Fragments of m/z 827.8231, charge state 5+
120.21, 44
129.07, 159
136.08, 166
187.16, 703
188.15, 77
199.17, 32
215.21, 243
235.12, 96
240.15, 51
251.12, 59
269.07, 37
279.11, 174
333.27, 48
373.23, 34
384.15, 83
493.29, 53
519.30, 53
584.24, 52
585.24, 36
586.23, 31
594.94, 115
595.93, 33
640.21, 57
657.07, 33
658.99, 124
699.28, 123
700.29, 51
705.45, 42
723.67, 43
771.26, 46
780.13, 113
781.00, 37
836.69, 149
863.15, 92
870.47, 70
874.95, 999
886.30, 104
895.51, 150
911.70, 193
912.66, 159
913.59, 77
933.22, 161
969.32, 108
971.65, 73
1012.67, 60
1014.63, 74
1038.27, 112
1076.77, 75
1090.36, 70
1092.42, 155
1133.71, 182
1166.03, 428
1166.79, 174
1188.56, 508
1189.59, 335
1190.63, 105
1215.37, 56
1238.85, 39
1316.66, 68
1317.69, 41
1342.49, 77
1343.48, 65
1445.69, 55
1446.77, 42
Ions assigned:
y3 333.27
y4 519.30
y5 705.45
y9 1188.56
y9^2 594.94
y10 1316.66
y10^2 658.99
y11 1445.69
y12^2 780.13
y13^2 836.69
y14^2 886.30
y18^2 1092.42
y21^3 863.15
y22^2 1342.49
y22^3 895.51
y23^3 933.22
y26^3 1038.27
y30^3 1166.03
b2 215.21
b4 493.29
b5 640.21
a2 187.16
immonium F 120.21
immonium Y 136.08
y9 M+1 1189.59
y10 M+1 1317.69
y11 M+1 1446.77
Possible peptides:
  TLYDFPGNDAEDLPFKKGEILVIIEKPEEQWWSAR as its M+1 isotope, good, 90%
Calculated mass: 4133.0786 Da; Backbone bonds with an ion: 17 of 34; Species: Homo sapiens; Precursor neutral mass: 4134.079 Da (M+1 peak); Residues the ladder does not order: T1-L2, Y3-D4, P6-D9, A10-D12, F15-K17, G18-L21, P27-Q30, S33-R35

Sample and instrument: The sample derives from Homo sapiens. Recorded for this sample: strain: HEK293T; material: cells; extract: GFP-Trap immunoprecipitate, on-bead tryptic digest. Proteins were proteolysed with trypsin. The mass spectrometer used was Orbitrap Fusion, with HCD as the fragmentation method. Fragment m/z values are accurate only to about 0.5.